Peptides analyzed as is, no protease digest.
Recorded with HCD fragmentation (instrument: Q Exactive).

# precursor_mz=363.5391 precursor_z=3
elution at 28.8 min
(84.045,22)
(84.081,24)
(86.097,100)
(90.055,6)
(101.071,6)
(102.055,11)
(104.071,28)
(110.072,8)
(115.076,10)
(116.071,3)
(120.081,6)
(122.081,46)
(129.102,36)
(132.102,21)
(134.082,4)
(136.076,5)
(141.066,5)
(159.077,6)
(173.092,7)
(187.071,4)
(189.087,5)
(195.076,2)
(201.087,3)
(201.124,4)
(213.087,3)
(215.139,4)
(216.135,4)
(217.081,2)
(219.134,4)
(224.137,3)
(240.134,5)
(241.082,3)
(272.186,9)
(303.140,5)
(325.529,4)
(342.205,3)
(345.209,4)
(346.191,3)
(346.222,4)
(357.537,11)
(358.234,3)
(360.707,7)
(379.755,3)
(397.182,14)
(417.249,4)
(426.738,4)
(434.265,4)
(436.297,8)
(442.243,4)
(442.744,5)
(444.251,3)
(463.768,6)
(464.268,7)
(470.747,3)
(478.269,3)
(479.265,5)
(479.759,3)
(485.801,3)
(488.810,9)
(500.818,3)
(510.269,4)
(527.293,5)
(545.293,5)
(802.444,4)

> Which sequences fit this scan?
QERLQSKSL
ID confidence: firm

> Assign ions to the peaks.
132.102 -> y1, 219.134 -> y2, 434.265 -> y4, 527.293 -> b4, 479.265 -> b8^2, 201.124 -> y2-18, 545.293 -> y5-17, 241.082 -> b2-17, 397.182 -> b3-17, 510.269 -> b4-17, 426.738 -> b7-18^2, 470.747 -> b8-17^2, 101.071 -> a1, 357.537 -> precursor-18^3, 84.045 -> imm(E-18), 84.081 -> imm(K-17), 86.097 -> imm(L/I), 102.055 -> imm(E)

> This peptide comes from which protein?
Kinetochore-associated protein DSN1 homolog (DSN1, Q9H410), residues 70 to 78.

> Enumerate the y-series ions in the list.
y1, y2 and y4.

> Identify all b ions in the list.
b4 and b8.